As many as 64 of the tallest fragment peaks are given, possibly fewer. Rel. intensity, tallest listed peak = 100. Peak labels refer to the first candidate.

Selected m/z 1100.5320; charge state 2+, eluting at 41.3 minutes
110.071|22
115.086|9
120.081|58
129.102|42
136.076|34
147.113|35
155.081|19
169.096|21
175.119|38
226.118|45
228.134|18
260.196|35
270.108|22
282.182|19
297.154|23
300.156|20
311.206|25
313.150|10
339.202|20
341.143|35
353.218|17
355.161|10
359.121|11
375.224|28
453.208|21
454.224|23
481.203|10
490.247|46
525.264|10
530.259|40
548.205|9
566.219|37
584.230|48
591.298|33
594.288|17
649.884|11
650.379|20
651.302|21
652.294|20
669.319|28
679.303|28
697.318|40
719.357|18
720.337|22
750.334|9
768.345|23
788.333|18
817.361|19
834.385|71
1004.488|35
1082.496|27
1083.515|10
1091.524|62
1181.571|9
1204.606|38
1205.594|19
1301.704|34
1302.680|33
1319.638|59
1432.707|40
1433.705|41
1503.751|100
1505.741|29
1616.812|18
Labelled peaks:
147.11	y1 +K
260.20	y2 +L
375.22	y3 +D
490.25	y4 +N(+0.98)
591.30	y5 +T
720.34	y6 +E
834.39	y7 +N
1004.49	y9 +GI
1091.52	y10 +S
1204.61	y11 +L
1319.64	y12 +D
1432.71	y13 +I
1503.75	y14 +A
1616.81	y15 +I
359.12	b4
584.23	b7 +GPA
697.32	b8 +I
768.35	b9 +A
129.10	y1-H2O
817.36	y7-NH3
594.29	y11-NH3++
651.30	y12-H2O++
566.22	b7-H2O
679.30	b8-H2O
750.33	b9-H2O
669.32	a8
155.08	int GP
169.10	int PA
226.12	int GPA
228.13	int IN
270.11	int DGP
282.18	int PAI
300.16	int AID
339.20	int GPAI
341.14	int DGPA
353.22	int PAIA
1433.71	y13 isotope
Likeliest peptide: GGEDGPAIAIDLSGINETN(+0.98)DLK (prob. 0.99)
Mods: deamidation on N19; Order not fixed by the main ion series: G1-D4, G5-A7, G14-I15

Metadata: Species: Homo sapiens. The sample: run type: fraction series; strain: MHCC97H; material: cells; health: hepatocellular carcinoma; method: Q Exactive, data-dependent LC-MS/MS. Ions fragmented via HCD.